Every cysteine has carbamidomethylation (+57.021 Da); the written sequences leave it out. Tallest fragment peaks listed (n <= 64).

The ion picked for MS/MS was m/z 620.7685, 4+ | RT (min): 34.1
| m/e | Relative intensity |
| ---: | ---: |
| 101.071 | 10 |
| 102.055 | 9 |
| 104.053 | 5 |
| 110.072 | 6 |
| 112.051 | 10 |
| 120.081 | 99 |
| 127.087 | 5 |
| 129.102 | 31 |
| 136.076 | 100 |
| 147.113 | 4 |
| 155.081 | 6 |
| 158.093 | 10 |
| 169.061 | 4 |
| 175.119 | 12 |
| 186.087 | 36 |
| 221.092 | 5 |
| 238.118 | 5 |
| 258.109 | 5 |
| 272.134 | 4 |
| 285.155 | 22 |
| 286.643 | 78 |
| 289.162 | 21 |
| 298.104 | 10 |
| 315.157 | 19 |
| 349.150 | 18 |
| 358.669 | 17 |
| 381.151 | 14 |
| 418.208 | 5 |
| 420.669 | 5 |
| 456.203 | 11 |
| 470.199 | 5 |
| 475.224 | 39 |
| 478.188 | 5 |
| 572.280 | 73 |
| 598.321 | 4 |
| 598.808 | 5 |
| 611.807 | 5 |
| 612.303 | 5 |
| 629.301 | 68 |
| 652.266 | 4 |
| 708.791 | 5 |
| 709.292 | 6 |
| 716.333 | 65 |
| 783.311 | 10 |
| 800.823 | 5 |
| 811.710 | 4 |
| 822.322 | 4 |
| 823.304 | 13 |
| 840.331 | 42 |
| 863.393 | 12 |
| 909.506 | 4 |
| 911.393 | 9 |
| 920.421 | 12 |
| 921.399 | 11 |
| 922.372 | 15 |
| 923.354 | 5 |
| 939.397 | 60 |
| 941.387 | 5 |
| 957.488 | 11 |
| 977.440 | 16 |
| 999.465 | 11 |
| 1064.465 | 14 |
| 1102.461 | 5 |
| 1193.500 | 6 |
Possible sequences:
* QDHPSSMGVYGQESGGFSGPGENR | almost certain
Mods: none | Molecular formula: C102H150N32O39S | Precursor error: -0.4 ppm | Bonds covered: 18 of 23 | Organism: Homo sapiens | Neutral mass: 2479.045 Da | Residues the ladder does not order: Q1-H3, P4-S6, G11-Q12
Fragment matches:
  136.076 Imm-Y
  120.081 Imm-F
  286.643 y5++
  572.280 y5+
  629.301 y6+
  716.333 y7+
  939.397 b9+
  840.331 b8+
  475.224 y4+
  186.087 int. GQ
  289.162 y2+
  315.157 y6++
  349.150 int. YGQ
  358.669 y7++
  977.440 y10+
  922.372 b9-NH3+
  1064.465 y11+
  381.151 b3+
  823.304 b8-NH3+
  920.421 y9+
  863.393 y8+
  175.119 y1+
  921.399 b9-H2O+
  158.093 y1-NH3+
  783.311 b7+
  101.071 a1+
  102.055 Imm-E
  155.081 int. GP
  1193.500 y12+
  110.072 Imm-H
  709.292 b13++ 13C
  221.092 int. YG
  1102.461 b10+
  127.087 int. GP-CO
  470.199 b9++
  420.669 b8++
  800.823 b16-NH3++
  708.791 b13++
  104.053 Imm-M
  238.118 y4++
  258.109 int. QE
  418.208 y3+
  652.266 b6+
  822.322 b8-H2O+
  272.134 y2-NH3+

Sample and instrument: The sample comes from Homo sapiens. Sample conditions: strain: HEK293T; medium: DMEM with 10% fetal calf serum and 2 mM glutamine; method: Q Exactive, HCD, label-free. The digesting enzyme was trypsin. Fragmentation | HCD.